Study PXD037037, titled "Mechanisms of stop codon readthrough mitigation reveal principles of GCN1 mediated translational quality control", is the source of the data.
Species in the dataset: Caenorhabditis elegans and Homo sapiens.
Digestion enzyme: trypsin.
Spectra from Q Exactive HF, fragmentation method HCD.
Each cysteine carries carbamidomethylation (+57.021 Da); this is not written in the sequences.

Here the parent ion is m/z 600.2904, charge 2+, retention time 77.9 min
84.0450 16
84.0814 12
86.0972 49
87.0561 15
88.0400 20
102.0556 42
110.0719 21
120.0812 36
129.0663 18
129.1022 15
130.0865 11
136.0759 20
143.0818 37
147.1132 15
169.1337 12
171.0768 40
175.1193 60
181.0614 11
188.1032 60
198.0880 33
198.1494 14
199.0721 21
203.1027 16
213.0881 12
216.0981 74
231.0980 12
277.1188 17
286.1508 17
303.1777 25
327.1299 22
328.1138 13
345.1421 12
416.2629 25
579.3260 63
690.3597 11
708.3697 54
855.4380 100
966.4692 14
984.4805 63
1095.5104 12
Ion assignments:
- y1, 175.12
- y2, 303.18
- y3, 416.26
- y4, 579.33
- y5, 708.37
- y6, 855.44
- y7, 984.48
- b2, 216.10
- b3, 345.14
- y2-NH3, 286.15
- y5-H2O, 690.36
- y7-H2O, 966.47
- b2-H2O, 198.09
- b2-NH3, 199.07
- b3-H2O, 327.13
- b3-NH3, 328.11
- a1, 87.06
- a2, 188.10
- int. TE-CO, 203.10
- int. TE-H2O, 213.09
- int. TE, 231.10
- int. EF, 277.12
- imm. E-H2O, 84.05
- imm. L/I, 86.10
- imm. E, 102.06
- imm. F, 120.08
- imm. Y, 136.08
Peptide: NTEFEYLQR, probability 99%
Molecular formula: C53H78N14O18
Theoretical neutral mass: 1198.5619 Da
Error: +3.7 ppm
Protein: NADH dehydrogenase [ubiquinone] 1 alpha subcomplex subunit 7 (ndua-7, O02267)
Position in protein: 152-160
Species: Caenorhabditis elegans
Stretches of unproven order: N1-T2